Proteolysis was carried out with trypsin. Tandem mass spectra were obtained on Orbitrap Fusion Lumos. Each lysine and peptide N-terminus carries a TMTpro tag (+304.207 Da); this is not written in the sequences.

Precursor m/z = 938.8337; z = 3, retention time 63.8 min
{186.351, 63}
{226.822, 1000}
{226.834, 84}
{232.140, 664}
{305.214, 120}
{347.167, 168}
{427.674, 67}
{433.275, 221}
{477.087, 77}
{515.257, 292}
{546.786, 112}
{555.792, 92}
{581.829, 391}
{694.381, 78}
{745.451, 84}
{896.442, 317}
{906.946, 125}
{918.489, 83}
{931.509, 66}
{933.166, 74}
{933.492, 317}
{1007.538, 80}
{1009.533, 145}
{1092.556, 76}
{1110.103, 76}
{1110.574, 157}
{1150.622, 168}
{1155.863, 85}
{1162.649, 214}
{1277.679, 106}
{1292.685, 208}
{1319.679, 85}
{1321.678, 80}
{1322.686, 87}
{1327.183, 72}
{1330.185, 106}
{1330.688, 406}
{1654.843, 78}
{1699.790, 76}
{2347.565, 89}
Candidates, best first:
1. QFNSDITVTNLDGTGKPAN[Deamidated]GR [0.99]
Modifications: deamidation on N19
Calculated mass: 2813.4805 Da
Bonds covered: 10 of 20
Order taken from the database: F2-N3, S4-D5, V8-L11, G13-K16, P17-A18, G20-R21
Explained peaks:
232.140 y2
347.167 y3
515.257 y5
1162.649 y9
581.829 y9(2+)
1277.679 y10
433.275 b1
694.381 b3
896.442 b5
1009.533 b6
1110.574 b7
1150.622 b16(2+)
1092.556 b7-18
1292.685 b9-18
933.166 precursor-17(3+)
305.214 intact tag